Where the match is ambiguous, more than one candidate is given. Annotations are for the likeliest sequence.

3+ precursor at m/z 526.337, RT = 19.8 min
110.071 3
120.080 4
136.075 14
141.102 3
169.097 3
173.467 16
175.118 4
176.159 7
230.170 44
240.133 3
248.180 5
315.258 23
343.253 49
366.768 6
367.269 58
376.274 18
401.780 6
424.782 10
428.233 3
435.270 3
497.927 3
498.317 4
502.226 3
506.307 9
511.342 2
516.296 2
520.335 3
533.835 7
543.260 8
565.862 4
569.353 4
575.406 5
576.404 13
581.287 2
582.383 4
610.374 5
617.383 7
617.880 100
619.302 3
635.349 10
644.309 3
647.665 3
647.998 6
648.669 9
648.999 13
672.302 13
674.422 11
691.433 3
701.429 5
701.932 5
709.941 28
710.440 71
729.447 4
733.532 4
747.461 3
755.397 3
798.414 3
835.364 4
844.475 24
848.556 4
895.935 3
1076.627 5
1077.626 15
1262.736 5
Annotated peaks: {"376.27": "y1 +K[+229.1629]", "733.53": "y2 +K[+229.1629]", "367.27": "y2^2+", "848.56": "y3 +N[+0.9840]", "424.78": "y3^2+", "498.32": "y4^2+ +F", "533.84": "y5^2+ +A", "569.35": "y6^2+ +A", "617.88": "y7^2+ +P", "343.25": "b1 +[+229.1629]-L", "511.34": "b3 +PA", "582.38": "b4 +A", "729.45": "b5 +F", "844.48": "b6 +N[+0.9840]", "315.26": "a1", "520.34": "precursor-H2O^3+", "141.10": "internal PA-CO", "169.10": "internal PA", "240.13": "internal PAA", "502.23": "internal PAAFN[+0.9840]", "120.08": "imm F", "230.17": "tag ion"}
Candidate: [+229.1629]-LPAAFN[+0.9840]K[+229.1629]K[+229.1629] - 99%
Molecular formula: C66[13C]12H128N13[15N]3O17
Calculated mass: 1575.9957 Da
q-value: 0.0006
Protein match: Putative pyridoxal phosphate binding protein (CTHT_0003130, G0RZJ0)
Species: Chaetomium thermophilum
Observed mass: 1575.989 Da
Order not shown by the fragments: none

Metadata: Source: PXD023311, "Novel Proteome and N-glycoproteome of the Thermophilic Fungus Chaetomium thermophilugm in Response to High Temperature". The material is from Thermochaetoides thermophila. The sample was digested using trypsin. Acquisition details: instrument Q Exactive Plus, fragmentation HCD.